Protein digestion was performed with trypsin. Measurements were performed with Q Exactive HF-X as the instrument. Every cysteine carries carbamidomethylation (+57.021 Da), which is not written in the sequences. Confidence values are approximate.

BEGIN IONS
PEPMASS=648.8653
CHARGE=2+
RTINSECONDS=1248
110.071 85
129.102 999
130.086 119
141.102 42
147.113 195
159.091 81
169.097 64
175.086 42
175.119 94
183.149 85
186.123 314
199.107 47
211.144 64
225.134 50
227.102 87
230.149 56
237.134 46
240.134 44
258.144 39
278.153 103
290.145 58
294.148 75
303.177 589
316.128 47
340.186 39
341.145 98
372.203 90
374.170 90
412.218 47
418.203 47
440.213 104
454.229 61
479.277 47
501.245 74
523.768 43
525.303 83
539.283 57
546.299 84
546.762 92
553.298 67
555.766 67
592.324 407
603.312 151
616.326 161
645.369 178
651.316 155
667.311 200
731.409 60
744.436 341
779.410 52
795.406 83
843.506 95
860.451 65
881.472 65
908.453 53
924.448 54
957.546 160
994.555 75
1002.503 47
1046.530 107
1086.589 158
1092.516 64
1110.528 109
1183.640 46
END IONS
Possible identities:
* LPENVVVKDQR (prob. 0.99)
Precursor mass error: -2.9 ppm | Intensity explained: 40% | Cleavage: one end was not made by the enzyme | Order not shown by the fragments: none
Annotation:
y2	303.177
y10++	592.324
y6	744.436
y5	645.369
y8	957.546
y9	1086.589
int PENV	440.213
int PEN	341.145
y7	843.506
y1	175.119
a2	183.149
y4	546.299
a5	525.303
b9	994.555
b5	553.298
b2	211.144
b4	454.229
int PENVV	539.283
y8++	479.277
y3	418.203
y10	1183.640
b3	340.186